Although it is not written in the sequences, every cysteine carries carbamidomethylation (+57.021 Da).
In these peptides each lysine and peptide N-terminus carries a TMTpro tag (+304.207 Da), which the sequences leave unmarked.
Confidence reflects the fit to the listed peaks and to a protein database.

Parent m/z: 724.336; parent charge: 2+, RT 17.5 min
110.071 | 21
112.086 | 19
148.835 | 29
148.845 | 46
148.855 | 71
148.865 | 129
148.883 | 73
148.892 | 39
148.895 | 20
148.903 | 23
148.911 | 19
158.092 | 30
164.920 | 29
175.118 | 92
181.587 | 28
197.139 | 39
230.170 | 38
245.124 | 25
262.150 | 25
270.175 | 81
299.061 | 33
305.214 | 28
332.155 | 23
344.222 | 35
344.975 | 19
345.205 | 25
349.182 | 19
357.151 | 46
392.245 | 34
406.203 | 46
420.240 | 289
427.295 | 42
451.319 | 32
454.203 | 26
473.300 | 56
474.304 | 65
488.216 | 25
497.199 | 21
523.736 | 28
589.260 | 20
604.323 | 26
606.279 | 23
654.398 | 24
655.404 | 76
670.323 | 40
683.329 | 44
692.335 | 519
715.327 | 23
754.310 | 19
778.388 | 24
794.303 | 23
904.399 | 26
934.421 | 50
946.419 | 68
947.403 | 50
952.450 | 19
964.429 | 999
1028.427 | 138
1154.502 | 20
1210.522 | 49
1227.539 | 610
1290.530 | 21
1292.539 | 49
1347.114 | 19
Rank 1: DPSSSSSM[Oxidation]SSR (confidence 0.99)
Mods: oxidation on M8
Chemical formula: C49[13C]7H95N15[15N]2O25S
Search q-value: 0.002
Protein's organism: Mus musculus
Annotated peaks: 112.09 immonium R-NH3, 158.09 y1-NH3+, 175.12 y1+, 245.12 y2-NH3+, 262.15 y2+, 305.21 cleaved tag, 332.16 y3-NH3+, 349.18 y3+, 392.25 a1+, 420.24 b1+, 604.32 b3+, 606.28 y6-CH4SO+, 692.34 parent-CH4SO++, 715.33 parent-H2O++, 778.39 b5+, 952.45 b7+, 964.43 y10-CH4SO+, 1028.43 y10+

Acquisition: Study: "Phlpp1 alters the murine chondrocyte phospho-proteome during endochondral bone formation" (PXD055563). The material is from Mus musculus. The proteins were cleaved with trypsin. MS instrument: Orbitrap Fusion Lumos.